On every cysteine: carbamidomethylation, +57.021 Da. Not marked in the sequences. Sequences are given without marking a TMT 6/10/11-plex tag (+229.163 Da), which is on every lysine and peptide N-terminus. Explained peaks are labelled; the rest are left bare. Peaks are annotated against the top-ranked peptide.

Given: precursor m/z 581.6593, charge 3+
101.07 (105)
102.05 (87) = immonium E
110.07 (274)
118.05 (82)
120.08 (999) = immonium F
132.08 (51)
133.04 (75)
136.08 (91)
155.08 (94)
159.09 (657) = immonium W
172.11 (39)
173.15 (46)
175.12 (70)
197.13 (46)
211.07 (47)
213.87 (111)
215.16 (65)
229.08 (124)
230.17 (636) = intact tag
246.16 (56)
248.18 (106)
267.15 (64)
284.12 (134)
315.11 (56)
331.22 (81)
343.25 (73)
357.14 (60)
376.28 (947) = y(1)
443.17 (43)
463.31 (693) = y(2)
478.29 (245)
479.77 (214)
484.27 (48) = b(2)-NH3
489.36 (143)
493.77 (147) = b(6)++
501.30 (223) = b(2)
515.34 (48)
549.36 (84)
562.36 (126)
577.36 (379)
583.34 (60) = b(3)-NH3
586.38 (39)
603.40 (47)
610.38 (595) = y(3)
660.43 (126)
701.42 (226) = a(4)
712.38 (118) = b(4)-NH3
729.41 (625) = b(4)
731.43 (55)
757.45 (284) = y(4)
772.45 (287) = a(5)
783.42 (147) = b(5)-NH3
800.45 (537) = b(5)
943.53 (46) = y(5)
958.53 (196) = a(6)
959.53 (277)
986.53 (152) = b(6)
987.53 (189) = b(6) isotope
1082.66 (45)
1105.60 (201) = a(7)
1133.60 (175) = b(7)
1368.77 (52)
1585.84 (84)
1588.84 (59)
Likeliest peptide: RDVEAWFFSK
Match confidence: 99%
Modifications: only the fixed ones
Elemental formula: C77[13C]8H125N17[15N]2O20
Error: +0.2 ppm
Protein: Keratin, type I cytoskeletal 15 (KRT15, P19012)
Position in protein: 291-300

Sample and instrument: Source species: Homo sapiens. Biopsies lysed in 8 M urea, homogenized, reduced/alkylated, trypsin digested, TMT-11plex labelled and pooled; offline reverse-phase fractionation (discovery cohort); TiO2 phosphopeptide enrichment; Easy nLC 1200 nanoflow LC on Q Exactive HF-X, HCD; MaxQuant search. Conditions of this sample: material: esophageal biopsy; multiplexed: Barrett's esophagus, paired adjacent normal and non-Barrett's control biopsies. Peptides were produced with trypsin as the protease. The instrument in this experiment was Q Exactive HF-X. Fragments with a clear isotope pattern were recalculated as singly charged ions.